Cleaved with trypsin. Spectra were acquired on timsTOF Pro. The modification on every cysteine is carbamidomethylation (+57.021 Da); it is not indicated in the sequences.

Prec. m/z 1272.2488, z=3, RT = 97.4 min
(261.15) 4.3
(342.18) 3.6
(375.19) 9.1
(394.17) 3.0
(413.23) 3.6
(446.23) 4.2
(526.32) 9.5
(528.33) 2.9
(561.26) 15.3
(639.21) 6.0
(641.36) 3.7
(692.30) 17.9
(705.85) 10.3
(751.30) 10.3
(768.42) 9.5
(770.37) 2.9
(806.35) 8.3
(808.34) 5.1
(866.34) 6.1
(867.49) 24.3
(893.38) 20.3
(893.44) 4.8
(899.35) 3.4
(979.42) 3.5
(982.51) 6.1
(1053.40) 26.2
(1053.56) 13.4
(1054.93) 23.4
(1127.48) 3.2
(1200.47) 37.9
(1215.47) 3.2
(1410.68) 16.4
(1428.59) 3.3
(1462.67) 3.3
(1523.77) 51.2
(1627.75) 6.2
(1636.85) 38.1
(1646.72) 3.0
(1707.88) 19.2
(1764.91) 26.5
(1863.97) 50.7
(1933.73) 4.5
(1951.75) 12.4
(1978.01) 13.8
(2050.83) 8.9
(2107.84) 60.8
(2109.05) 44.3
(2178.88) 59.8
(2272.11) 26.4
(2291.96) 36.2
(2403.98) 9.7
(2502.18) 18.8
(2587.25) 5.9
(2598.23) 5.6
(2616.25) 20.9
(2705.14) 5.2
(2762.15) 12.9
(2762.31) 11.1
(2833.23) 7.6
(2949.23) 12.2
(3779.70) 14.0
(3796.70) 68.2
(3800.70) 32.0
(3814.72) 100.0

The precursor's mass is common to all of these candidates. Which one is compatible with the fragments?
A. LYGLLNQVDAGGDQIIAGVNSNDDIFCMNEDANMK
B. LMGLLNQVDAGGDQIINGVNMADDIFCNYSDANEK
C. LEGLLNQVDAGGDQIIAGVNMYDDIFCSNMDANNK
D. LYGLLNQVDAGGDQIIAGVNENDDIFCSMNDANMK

LEGLLNQVDAGGDQIIAGVNMYDDIFCSNMDANNK, candidate C. Tally of matched b and y ions: 0 for A, 1 for B, 35 for C and 2 for D.

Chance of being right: 0.99
Interpreted peaks:
  261.15 y2+
  342.18 int NQV
  375.19 y3+
  413.23 b4+
  446.23 y4+
  526.32 b5+
  561.26 y5+
  692.30 y6+
  768.42 b7+
  806.35 y7+
  867.49 b8+
  893.38 y8+
  982.51 b9+
  1053.40 y9+
  1053.56 b10+
  1200.47 y10+
  1410.68 b14+
  1428.59 y12+
  1523.77 b15+
  1636.85 b16+
  1707.88 b17+
  1764.91 b18+
  1863.97 b19+
  1933.73 y16-H2O+
  1951.75 y16+
  1978.01 b20+
  2050.83 y17+
  2107.84 y18+
  2109.05 b21+
  2178.88 y19+
  2272.11 b22+
  2291.96 y20+
  2502.18 b24+
  2598.23 b25-NH3+
  2705.14 y24+
  2762.15 y25+
  2762.31 b26+
  2833.23 y26+
  3814.72 parent+